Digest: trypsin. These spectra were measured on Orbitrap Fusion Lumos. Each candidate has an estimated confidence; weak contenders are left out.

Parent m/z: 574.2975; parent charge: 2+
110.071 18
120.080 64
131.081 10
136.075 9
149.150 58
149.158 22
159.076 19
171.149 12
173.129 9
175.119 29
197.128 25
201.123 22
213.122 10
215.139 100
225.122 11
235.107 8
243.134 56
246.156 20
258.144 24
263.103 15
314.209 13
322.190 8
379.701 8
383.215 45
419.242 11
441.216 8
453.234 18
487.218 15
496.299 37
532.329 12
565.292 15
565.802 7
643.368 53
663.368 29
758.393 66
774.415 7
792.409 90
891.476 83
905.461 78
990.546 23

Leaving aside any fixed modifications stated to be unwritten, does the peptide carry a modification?
No, none.

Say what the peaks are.
175.119  y1
246.156  y2
383.215  y3
496.299  y4
643.368  y5
322.190  y5++
758.393  y6
379.701  y6++
905.461  y7
453.234  y7++
243.134  b2
225.122  b2-H2O
487.218  b4-H2O
215.139  a2
565.292  p-H2O++
235.107  int(FD-CO)
263.103  int(FD)
110.071  imm. H
120.080  imm. F

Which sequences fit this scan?
ELFDFLHAR
Assignment confidence: secure, 99%